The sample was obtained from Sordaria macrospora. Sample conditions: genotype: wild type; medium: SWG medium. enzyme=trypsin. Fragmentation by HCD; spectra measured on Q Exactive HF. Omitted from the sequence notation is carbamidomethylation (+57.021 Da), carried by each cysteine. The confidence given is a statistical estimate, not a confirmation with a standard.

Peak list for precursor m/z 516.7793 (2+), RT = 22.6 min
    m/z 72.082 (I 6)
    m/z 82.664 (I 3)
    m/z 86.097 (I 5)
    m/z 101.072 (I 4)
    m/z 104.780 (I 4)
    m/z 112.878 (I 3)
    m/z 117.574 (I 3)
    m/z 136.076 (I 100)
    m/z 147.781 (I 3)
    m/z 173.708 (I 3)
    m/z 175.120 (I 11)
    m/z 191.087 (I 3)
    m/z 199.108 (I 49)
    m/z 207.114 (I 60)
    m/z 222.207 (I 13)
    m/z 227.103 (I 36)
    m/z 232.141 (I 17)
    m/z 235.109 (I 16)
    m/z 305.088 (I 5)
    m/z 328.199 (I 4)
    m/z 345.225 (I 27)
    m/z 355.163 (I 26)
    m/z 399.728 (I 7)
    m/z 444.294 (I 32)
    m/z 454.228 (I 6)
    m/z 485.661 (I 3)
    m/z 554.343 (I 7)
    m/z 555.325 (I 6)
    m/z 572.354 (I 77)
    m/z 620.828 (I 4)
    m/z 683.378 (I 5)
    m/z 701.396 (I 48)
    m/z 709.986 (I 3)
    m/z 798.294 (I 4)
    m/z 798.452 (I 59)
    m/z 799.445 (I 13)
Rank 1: YAPEQVIGR
Certainty: very strong
Next best: none in contention
Mods: none | Calculated monoisotopic mass: 1031.5400 Da | Error: +3.9 ppm | Explained intensity: 88% | Taxon: Sordaria macrospora | Precursor neutral mass: 1031.544 Da | Stretches of unproven order: Y1-A2
What each peak is: imm Y 136.076 | y5 572.354 | a2 207.114 | y7 798.452 | internal-PE-CO 199.108 | y6 701.396 | internal-PE 227.103 | y4 444.294 | y3 345.225 | internal-PEQ 355.163 | y2 232.141 | b2 235.109 | y1 175.120 | y7++ 399.728 | imm V 72.082 | y5-NH3 555.325 | internal-PEQV 454.228 | imm L/I 86.097 | imm Q 101.072 | y3-NH3 328.199